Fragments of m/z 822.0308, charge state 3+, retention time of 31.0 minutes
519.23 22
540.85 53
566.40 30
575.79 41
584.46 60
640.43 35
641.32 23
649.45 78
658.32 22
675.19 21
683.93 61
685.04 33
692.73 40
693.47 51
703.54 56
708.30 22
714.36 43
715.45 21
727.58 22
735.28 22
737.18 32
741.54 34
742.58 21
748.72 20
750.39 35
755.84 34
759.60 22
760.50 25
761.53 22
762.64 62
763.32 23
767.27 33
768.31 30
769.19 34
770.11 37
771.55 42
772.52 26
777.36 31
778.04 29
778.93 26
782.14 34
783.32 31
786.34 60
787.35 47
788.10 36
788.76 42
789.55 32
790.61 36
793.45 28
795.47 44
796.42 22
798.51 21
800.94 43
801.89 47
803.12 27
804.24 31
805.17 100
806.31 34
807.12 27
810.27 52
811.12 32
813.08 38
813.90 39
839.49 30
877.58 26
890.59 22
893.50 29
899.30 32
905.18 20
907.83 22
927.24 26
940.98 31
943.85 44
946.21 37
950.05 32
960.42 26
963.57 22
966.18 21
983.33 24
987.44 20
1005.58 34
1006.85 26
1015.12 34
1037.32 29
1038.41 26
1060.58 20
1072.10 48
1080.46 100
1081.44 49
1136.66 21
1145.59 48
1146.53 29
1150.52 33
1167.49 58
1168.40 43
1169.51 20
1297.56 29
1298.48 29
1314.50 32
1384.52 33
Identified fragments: y9 (1080.46); b14^2 (649.45); y10 (1167.49); y9 M+1 (1081.44); b22^2 (1072.10); b23^2 (1145.59); y12^2 (714.36); y10 M+1 (1168.40); b13^2 (575.79); b15^2 (692.73); b17^2 (770.11); b16^2 (741.54); b13 (1150.52); b15 (1384.52); y17^2 (899.30); b20^2 (950.05); y11 (1314.50); y4 (566.40); y6 (839.49); b14 (1297.56); b12 (1037.32); b14 M+1 (1298.48); b19^2 (893.50); y8 (983.33); b9-H2O (763.32); y18^2 (963.57); b12^2 (519.23); b23-H2O^2 (1136.66)
Potential peptides: {"HTGAGDQGGGQALM(+15.99)SPGSC(+57.02)LEDFR": "99%"}
Molecular formula: C99H154N32O38S2
Calculated mass: 2463.0543 Da
Precursor error: +6.6 ppm
Share of listed intensity explained: 31%
Bond coverage: 13 of 23
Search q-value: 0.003
Neutral mass: 2463.071 Da
Cleavage: one end was not made by the enzyme
Residues whose order the peaks leave open: H1-D6, G8-A12, E21-D22

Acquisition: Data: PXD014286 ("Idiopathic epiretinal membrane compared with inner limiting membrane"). Origin (species): Homo sapiens. Digestion: trypsin. Fragment spectra were generated by CID and measured on Orbitrap Fusion. The fragment scans are low resolution (about ±0.5 m/z).